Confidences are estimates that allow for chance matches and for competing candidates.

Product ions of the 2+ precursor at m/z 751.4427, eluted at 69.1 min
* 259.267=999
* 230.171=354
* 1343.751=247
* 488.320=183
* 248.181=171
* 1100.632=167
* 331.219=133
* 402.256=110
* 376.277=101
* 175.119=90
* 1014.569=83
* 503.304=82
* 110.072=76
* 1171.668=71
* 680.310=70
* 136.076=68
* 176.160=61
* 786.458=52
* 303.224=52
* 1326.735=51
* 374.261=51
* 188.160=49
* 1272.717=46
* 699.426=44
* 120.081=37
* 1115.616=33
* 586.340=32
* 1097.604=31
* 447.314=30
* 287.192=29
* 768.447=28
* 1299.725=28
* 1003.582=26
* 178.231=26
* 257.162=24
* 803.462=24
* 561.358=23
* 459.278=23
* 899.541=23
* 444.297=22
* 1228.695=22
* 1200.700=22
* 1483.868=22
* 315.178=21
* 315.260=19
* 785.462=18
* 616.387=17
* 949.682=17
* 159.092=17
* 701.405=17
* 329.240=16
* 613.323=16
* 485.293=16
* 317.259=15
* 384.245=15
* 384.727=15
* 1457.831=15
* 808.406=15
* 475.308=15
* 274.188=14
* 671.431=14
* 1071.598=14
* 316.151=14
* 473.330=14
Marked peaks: y1 +R (175.119), y2 +V (274.188), y4 +TI (488.320), y7 +SLD (803.462), y9 +SL (1003.582), y10 +P (1100.632), y11 +A (1171.668), b1 +[TMT6plex]-T (331.219), b2 +A (402.256), b4 +PS (586.340), b5 +L (699.426), b6 +S (786.458), b7 +L (899.541), b8 +D (1014.569), b9 +T (1115.616), b10 +I (1228.695), y2-NH3 (257.162), b2-H2O (384.245), b6-H2O (768.447), b9-H2O (1097.604), a1 (303.224), a2 (374.261), a5 (671.431), a10 (1200.700), int(SLD) (316.151), int(PSLSLD) (613.323), cleaved tag (230.171)
Proposed sequence: [TMT6plex]-TAPSLSLDTIVR
Probability correct: 99%
Modifications: a TMT 6/10/11-plex tag on the N-terminus; Mass error: -0.4 ppm; Protein's organism: Bacillus subtilis; Precursor neutral mass: 1500.871 Da; Order not fixed by the main ion series: none

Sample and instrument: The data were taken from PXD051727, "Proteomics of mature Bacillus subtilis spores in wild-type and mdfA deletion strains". The sample comes from Bacillus subtilis PY79. Recorded for this sample: strain: PY79; material: mature spores; extract: high pH reversed-phase peptide fraction; fraction: 5. Peptides were produced with trypsin as the protease. Run on Orbitrap Fusion.